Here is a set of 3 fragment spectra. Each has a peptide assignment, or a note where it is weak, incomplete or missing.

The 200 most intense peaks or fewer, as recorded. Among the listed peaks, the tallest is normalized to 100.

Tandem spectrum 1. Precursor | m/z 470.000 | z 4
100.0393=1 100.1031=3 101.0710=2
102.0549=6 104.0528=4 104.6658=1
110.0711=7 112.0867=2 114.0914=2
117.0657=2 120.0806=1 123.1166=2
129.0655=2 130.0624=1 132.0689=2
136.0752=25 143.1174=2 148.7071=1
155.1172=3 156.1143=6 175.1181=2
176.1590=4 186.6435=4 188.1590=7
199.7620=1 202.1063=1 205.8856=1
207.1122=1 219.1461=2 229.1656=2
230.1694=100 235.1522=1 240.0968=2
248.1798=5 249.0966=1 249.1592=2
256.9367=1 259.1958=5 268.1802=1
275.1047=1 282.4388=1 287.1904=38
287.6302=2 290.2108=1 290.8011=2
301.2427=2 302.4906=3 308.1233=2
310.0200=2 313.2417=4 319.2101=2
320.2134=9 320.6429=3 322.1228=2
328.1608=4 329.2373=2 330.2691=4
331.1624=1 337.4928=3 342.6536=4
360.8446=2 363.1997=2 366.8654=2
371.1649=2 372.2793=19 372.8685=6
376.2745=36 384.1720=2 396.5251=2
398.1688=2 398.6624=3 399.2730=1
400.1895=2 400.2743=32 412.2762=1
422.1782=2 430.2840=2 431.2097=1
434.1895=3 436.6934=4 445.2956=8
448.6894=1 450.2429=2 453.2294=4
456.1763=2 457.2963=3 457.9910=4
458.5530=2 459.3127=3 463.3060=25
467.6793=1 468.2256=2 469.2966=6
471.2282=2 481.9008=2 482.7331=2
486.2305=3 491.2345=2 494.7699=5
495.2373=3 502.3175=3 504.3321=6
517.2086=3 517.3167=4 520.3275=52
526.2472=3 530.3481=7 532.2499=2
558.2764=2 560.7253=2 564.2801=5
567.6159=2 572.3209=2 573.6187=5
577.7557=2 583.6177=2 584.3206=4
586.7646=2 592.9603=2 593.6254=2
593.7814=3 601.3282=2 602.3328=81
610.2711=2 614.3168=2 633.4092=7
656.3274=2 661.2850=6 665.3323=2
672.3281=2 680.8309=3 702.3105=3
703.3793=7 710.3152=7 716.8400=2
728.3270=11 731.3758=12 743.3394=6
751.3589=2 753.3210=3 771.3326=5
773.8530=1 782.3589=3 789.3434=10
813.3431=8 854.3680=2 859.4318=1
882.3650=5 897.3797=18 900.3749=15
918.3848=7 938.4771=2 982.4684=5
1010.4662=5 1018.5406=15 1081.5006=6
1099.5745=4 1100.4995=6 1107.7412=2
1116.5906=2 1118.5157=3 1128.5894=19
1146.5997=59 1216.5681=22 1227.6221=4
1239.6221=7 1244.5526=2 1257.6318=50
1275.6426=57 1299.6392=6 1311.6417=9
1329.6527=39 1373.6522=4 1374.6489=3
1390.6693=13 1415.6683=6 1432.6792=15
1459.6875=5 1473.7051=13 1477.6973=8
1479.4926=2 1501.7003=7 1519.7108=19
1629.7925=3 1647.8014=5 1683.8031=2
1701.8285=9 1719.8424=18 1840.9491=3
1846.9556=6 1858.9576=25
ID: no reliable match
Precursor neutral mass: 1875.971 Da

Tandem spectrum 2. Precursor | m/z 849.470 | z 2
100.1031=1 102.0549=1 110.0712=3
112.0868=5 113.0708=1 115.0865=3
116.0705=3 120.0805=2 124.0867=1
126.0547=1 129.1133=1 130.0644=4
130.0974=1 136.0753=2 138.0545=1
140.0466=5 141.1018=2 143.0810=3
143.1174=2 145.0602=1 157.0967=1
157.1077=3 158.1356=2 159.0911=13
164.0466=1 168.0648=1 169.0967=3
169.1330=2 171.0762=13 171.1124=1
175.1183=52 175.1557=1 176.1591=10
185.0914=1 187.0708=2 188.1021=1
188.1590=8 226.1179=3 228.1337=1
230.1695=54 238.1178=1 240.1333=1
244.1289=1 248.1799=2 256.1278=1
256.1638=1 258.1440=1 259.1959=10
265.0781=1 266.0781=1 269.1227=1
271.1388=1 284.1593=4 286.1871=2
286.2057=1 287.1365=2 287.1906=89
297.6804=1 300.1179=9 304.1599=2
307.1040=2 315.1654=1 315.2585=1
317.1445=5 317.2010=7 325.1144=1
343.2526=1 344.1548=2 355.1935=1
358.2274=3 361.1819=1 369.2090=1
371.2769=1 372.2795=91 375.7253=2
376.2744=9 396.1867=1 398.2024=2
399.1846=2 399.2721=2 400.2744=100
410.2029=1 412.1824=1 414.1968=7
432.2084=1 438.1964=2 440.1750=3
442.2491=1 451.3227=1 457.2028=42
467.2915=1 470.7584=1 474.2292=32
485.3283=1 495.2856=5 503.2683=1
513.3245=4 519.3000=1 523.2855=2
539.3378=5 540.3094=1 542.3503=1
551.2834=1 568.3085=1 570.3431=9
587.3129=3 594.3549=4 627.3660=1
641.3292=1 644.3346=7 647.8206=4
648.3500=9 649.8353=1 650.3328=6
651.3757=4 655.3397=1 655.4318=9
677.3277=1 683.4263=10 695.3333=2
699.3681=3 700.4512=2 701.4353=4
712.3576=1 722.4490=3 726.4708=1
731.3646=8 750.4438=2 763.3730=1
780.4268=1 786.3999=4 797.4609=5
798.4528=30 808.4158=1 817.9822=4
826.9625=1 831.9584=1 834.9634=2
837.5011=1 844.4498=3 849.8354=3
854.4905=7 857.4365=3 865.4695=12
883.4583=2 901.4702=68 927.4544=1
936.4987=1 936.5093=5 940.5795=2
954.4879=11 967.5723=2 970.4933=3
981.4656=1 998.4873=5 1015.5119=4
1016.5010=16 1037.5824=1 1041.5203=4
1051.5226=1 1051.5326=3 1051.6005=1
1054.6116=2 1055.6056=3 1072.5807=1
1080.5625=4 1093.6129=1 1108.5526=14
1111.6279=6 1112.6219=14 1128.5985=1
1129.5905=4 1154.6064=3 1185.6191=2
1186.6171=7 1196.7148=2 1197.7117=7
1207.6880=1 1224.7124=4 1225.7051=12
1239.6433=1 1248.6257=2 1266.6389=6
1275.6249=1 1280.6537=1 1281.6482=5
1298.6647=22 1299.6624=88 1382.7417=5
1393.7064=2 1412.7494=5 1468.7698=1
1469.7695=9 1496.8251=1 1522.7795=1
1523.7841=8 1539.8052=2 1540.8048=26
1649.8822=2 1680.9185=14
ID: (+229.16)-GIP(+15.99)GLNGLSGIP(+15.99)GER
Chance of being right: 0.75
Runners-up: something unlisted (prob. 0.25)
Precursor neutral mass: 1696.925 Da
Ion assignments: 102.0549 -> immonium E | 112.0868 -> immonium R-NH3 | 129.1133 -> immonium R | 143.0810 -> int P(+15.99)G-CO | 143.1174 -> int GL-CO | 145.0602 -> int SG | 157.1077 -> y1-H2O | 171.0762 -> int P(+15.99)G | 171.1124 -> int GL | 175.1183 -> y1 | 187.0708 -> int GE | 228.1337 -> int LN | 230.1695 -> whole tag | 240.1333 -> int GLS-H2O | 258.1440 -> int GLS | 259.1959 -> a1 | 284.1593 -> int IP(+15.99)G | 287.1365 -> y2-NH3 | 287.1906 -> b1 | 300.1179 -> int P(+15.99)GE | 304.1599 -> y2 | 315.1654 -> int GLSG | 344.1548 -> y3-NH3 | 361.1819 -> y3 | 372.2795 -> a2 | 398.2024 -> int P(+15.99)GLN | 400.2744 -> b2 | 457.2028 -> y4-NH3 | 474.2292 -> y4 | 485.3283 -> a3 | 513.3245 -> b3 | 542.3503 -> a4 | 568.3085 -> int P(+15.99)GLNGL | 570.3431 -> b4 | 587.3129 -> y5 | 641.3292 -> y13-NH3++ | 644.3346 -> y6 | 649.8353 -> y13++ | 655.4318 -> a5 | 683.4263 -> b5 | 731.3646 -> y7 | 844.4498 -> y8 | 854.4905 -> b7 | 883.4583 -> y9-H2O | 901.4702 -> y9 | 967.5723 -> b8 | 998.4873 -> y10-NH3 | 1015.5119 -> y10 | 1037.5824 -> b9-NH3 | 1054.6116 -> b9 | 1093.6129 -> b10-H2O | 1111.6279 -> b10 | 1128.5985 -> y11 | 1185.6191 -> y12 | 1196.7148 -> a11 | 1207.6880 -> b11-NH3 | 1224.7124 -> b11 | 1280.6537 -> y13-H2O | 1281.6482 -> y13-NH3 | 1298.6647 -> y13

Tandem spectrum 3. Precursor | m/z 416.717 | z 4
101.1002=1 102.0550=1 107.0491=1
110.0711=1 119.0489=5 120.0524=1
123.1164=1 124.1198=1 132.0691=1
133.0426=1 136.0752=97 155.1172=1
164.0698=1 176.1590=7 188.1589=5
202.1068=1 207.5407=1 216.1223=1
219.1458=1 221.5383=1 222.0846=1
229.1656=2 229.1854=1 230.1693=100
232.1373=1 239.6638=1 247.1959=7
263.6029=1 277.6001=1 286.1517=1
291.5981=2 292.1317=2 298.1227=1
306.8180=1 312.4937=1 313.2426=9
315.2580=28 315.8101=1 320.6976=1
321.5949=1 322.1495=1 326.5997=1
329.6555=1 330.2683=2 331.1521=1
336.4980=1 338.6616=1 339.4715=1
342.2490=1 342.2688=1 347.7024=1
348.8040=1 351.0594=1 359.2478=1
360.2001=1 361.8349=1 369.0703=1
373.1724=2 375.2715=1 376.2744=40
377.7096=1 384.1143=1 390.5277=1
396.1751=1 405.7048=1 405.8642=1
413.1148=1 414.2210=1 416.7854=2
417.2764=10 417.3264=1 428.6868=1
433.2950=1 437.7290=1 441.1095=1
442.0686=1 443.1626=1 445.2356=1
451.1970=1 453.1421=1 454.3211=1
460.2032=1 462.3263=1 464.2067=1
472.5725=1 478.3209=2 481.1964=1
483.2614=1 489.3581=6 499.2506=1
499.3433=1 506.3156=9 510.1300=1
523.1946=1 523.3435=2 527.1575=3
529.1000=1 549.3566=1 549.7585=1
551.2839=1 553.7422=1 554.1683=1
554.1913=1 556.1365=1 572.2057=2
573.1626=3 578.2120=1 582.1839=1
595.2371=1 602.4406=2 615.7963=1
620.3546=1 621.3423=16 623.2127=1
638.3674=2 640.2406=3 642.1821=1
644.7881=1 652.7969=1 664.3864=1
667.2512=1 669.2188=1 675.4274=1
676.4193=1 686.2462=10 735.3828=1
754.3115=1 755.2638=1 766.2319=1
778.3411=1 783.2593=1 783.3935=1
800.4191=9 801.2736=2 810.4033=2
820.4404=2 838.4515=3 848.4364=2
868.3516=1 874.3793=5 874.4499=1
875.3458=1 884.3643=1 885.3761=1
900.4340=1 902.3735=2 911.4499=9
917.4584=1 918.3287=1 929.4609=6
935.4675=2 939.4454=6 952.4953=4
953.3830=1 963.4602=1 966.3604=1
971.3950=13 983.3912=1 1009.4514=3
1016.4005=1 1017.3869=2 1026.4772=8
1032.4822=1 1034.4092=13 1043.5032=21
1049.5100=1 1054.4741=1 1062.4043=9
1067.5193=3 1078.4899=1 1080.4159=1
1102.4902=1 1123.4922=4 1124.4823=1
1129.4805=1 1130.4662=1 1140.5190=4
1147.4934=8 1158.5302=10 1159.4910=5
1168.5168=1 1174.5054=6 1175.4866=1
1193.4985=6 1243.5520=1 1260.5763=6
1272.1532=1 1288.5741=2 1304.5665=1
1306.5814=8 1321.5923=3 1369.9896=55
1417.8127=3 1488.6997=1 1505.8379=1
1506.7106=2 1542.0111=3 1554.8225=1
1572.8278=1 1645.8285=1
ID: (+229.16)-IYDNEC(+57.02)LLK(+229.16) with a calcium ion in place of two protons (+37.947 Da) (unlocalised)
Chance of being right: 0.90
Precursor neutral mass: 1662.839 Da
Ion assignments: 133.0426 -> immonium C(cam) | 136.0752 -> immonium Y | 230.1693 -> whole tag | 315.2580 -> a1 | 331.1521 -> y8++++ | 359.2478 -> y1-NH3 | 376.2744 -> y1 | 441.1095 -> int E(+37.95)C(+57.02)L | 442.0686 -> int NE(+37.95)C(+57.02) | 478.3209 -> a2 | 489.3581 -> y2 | 506.3156 -> b2 | 554.1913 -> int E(+37.95)C(+57.02)LL | 602.4406 -> y3 | 621.3423 -> b3 | 735.3828 -> b4 | 874.3793 -> a5 | 884.3643 -> b5-H2O | 902.3735 -> b5 | 911.4499 -> y5-H2O | 929.4609 -> y5 | 1026.4772 -> y6-NH3 | 1034.4092 -> a6 | 1043.5032 -> y6 | 1062.4043 -> b6 | 1140.5190 -> y7-H2O | 1147.4934 -> a7 | 1158.5302 -> y7 | 1175.4866 -> b7 | 1260.5763 -> a8 | 1288.5741 -> b8 | 1304.5665 -> y8-NH3 | 1321.5923 -> y8

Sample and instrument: organism=Nematostella vectensis. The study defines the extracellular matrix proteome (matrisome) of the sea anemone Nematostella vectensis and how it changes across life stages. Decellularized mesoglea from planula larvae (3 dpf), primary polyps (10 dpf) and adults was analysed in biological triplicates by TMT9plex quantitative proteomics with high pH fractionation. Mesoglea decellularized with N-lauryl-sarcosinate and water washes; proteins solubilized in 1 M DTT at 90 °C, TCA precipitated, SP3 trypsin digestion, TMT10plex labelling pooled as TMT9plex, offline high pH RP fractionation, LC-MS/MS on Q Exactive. Protein digestion was performed with trypsin. Instrument for these spectra: Q Exactive.